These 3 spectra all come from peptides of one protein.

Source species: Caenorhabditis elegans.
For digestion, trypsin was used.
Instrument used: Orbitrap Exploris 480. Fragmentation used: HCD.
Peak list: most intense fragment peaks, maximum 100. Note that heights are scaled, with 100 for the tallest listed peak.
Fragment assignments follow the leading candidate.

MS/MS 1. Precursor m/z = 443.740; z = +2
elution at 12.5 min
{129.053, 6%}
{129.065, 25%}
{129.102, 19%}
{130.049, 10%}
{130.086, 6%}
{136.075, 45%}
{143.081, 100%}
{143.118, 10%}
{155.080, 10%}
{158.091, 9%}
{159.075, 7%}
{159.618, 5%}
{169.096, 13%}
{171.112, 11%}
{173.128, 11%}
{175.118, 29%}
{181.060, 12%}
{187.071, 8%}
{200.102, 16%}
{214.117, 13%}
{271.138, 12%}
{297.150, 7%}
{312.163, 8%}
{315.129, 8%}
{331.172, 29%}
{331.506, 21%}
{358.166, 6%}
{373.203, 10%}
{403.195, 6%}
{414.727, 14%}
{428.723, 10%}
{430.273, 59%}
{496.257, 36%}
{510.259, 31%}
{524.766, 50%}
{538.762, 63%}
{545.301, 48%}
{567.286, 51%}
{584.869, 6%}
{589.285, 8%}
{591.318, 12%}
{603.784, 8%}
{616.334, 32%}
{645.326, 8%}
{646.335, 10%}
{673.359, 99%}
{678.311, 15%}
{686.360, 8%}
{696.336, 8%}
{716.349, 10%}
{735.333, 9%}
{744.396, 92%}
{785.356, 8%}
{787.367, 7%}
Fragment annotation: 175.12 y1 +R, 430.27 y4 +GVV, 545.30 y5 +D, 616.33 y6 +A, 673.36 y7 +G, 744.40 y8 +A, 143.08 b2 +AA, 214.12 b3 +A, 271.14 b4 +G, 158.09 y1-NH3, 129.07 internal-AG, 159.08 internal-AD-CO, 187.07 internal-AD, 200.10 internal-AAG, 315.13 internal-AGAD
Candidate peptides:
1) AAAGADGVVR 99%

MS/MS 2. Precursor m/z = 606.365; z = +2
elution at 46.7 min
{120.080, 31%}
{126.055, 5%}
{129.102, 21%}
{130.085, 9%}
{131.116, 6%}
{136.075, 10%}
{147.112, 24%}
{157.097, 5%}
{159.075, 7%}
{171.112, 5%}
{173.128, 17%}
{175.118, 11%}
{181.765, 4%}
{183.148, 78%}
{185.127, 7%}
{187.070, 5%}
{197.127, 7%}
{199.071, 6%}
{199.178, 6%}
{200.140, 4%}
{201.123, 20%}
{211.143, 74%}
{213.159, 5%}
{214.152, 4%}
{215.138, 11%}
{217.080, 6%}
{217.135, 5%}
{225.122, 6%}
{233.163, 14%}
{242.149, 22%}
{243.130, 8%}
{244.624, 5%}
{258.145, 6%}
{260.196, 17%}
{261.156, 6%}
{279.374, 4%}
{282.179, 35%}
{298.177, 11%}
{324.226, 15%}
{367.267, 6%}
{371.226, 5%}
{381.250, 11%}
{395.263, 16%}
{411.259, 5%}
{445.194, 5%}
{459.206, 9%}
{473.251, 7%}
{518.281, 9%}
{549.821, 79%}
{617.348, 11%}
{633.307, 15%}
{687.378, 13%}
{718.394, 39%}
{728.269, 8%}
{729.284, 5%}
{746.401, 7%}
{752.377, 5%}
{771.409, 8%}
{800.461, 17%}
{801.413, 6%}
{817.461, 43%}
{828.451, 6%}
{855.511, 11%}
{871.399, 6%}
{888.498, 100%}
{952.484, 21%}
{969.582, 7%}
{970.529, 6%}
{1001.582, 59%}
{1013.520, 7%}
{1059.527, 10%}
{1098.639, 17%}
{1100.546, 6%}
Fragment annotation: 147.11 y1 +K, 260.20 y2 +I, 518.28 y4 +EE, 617.35 y5 +V, 718.39 y6 +T, 817.46 y7 +V, 888.50 y8 +A, 1001.58 y9 +L, 1098.64 y10 +P, 549.82 y10²⁺, 211.14 b2 +LP, 324.23 b3 +L, 395.26 b4 +A, 129.10 y1-H2O, 130.09 y1-NH3, 371.23 y3-H2O, 183.15 a2, 367.27 a4, 171.11 internal-AV, 173.13 internal-VT-CO, 185.13 internal-LA, 201.12 internal-VT, 215.14 internal-EI-CO, 225.12 internal-EI-H2O, 243.13 internal-EI, 282.18 internal-PLA, 381.25 internal-PLAV, 459.21 internal-TVEE
Candidate peptides:
1) LPLAVTVEEIK 99%

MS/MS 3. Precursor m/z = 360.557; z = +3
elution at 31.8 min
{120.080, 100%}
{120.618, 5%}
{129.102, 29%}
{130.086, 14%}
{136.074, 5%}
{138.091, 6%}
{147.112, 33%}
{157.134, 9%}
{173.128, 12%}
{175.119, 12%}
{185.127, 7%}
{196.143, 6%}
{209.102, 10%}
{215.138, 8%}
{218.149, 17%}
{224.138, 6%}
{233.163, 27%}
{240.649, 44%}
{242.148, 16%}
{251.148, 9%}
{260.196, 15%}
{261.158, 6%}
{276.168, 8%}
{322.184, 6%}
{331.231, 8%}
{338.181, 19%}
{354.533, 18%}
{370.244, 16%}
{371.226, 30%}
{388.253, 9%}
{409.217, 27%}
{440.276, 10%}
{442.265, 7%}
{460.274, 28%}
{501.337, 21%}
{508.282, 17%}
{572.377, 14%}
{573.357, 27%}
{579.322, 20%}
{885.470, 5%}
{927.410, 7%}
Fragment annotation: 147.11 y1 +K, 260.20 y2 +L, 388.25 y3 +Q, 501.34 y4 +L, 572.38 y5 +A, 440.28 y8²⁺ +HAV, 338.18 b3 +SLH, 409.22 b4 +A, 508.28 b5 +V, 579.32 b6 +A, 129.10 y1-H2O, 130.09 y1-NH3, 370.24 y3-H2O, 371.23 y3-NH3, 173.13 a2, 242.15 internal-AVA, 322.18 internal-LHA
Candidate peptides:
1) SLHAVALQLK 99%

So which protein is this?
Nucleosome-remodeling factor subunit NURF301-like (nurf-1, Q6BER5).